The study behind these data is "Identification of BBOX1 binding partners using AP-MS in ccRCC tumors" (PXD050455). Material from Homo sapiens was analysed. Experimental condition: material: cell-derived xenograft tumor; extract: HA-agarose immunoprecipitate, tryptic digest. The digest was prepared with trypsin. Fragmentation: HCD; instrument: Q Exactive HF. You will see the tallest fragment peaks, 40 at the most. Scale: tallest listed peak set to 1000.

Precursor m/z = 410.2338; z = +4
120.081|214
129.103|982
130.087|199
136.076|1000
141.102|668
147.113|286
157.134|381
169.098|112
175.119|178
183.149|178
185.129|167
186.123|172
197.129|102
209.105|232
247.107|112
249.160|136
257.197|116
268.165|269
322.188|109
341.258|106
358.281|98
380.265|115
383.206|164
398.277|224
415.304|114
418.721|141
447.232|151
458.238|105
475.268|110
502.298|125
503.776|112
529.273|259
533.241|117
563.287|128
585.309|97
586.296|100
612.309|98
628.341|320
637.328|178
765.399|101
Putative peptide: (cam)-KVIQYLAHVASSHK - possible or K(cam)VIQYLAHVASSHK - unlikely
Observed mass: 1636.906 Da
Fragment assignments, taking the likeliest candidate: 129.103 [y1-H2O], 130.087 [y1-NH3], 136.076 [imm. Y], 147.113 [y1], 157.134 [internal-LA-CO], 185.129 [internal-LA], 186.123 [b1], 209.105 [internal-AH], 257.197 [a2], 268.165 [b2-NH3], 322.188 [internal-LAH], 380.265 [b3-H2O], 383.206 [y7++], 398.277 [b3], 418.721 [y8++], 458.238 [y4], 475.268 [y9++], 529.273 [y5], 612.309 [y11-NH3++], 628.341 [y6], 765.399 [y7]